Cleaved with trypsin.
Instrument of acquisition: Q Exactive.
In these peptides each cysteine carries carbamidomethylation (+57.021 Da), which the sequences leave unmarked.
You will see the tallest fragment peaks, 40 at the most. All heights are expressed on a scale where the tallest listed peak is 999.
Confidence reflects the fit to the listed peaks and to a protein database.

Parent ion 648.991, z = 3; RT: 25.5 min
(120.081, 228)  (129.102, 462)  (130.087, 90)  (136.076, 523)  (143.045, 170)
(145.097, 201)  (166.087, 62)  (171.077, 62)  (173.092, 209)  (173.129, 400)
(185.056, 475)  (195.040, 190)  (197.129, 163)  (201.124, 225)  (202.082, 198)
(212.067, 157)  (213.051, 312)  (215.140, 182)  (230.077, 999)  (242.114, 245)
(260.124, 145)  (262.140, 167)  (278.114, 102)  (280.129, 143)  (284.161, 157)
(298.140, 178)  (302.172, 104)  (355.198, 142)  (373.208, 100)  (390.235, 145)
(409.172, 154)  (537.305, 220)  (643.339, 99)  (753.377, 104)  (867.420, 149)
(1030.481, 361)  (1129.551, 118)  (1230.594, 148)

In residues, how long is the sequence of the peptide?
17 residues long.

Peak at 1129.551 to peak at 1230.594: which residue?
Spacing 101.043 -> threonine (T), residue mass 101.048.

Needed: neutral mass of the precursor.
1943.951 Da [(m/z − 1.00728) × 3].

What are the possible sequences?
DNLTASLTVYNTDFKDK - 0.99

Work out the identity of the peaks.
120.08 (imm(F)), 129.10 (y1-H2O), 130.09 (y1-NH3), 136.08 (imm(Y)), 145.10 (internal TA-CO), 173.09 (internal TA), 173.13 (internal SL-CO), 197.13 (internal LT-H2O), 201.12 (internal SL), 202.08 (a2), 212.07 (b2-H2O), 213.05 (b2-NH3), 215.14 (internal LT), 230.08 (b2), 242.11 (internal TAS-H2O), 260.12 (internal TAS), 262.14 (y2), 278.11 (internal YN), 284.16 (internal SLT-H2O), 302.17 (internal SLT), 373.21 (y3-NH3), 390.24 (y3), 537.31 (y4), 753.38 (y6), 867.42 (y7), 1030.48 (y8), 1129.55 (y9), 1230.59 (y10)

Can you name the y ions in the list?
y2, y3, y4, y6, y7, y8, y9 and y10.